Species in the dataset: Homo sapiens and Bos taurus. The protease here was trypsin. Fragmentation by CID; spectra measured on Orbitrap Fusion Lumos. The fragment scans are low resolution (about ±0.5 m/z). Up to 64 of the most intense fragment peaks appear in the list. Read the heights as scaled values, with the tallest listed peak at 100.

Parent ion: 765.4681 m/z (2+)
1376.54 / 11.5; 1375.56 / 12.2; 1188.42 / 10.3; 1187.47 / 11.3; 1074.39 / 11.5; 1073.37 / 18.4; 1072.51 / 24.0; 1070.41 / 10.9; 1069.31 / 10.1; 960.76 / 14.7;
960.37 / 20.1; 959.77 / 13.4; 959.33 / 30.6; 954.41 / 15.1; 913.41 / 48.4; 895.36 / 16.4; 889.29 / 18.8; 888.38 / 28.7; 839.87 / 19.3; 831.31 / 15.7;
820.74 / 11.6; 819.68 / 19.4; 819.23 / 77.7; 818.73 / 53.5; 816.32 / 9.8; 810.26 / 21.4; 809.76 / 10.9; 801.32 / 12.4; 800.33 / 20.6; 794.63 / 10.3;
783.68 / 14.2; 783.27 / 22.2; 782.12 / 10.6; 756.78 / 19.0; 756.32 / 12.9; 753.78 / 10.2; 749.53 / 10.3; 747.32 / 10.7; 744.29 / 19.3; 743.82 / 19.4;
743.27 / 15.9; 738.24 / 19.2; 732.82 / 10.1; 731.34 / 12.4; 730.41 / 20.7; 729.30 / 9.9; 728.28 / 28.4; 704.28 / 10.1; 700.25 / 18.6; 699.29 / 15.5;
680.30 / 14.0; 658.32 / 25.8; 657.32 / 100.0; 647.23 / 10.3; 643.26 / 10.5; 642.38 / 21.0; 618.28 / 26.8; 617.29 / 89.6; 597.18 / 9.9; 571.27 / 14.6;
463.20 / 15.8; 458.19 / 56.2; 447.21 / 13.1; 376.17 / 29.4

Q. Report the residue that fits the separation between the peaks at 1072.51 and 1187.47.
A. The gap is 114.96, which matches aspartate (D), residue mass 115.03.

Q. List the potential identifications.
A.
- [+229.1629]-LDLAGTLPGSK[+229.1629] (almost certain)

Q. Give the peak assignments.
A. 617.29: y4, 458.19: b2, 913.41: b7, 959.33: y8, 376.17: y1, 888.38: y7, 618.28: y4 13C, 1072.51: y9, 642.38: b4, 730.41: y5, 800.33: b6, 889.29: y7 13C, 1073.37: y9 13C, 895.36: b7-18, 463.20: y2, 831.31: y6, 699.29: b5, 571.27: b3, 756.32: precursor-18^2+, 801.32: b6 13C, 731.34: y5 13C, 1187.47: y10, 643.26: b4 13C, 1188.42: y10 13C

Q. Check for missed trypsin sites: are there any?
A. There are none.

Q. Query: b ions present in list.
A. b2, b3, b4, b5, b6 and b7.

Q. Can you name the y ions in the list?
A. y1, y2, y4, y5, y6, y7, y8, y9 and y10.

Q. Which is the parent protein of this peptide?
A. Proliferation marker protein Ki-67 (MKI67, P46013, Homo sapiens), residues 1198 to 1208.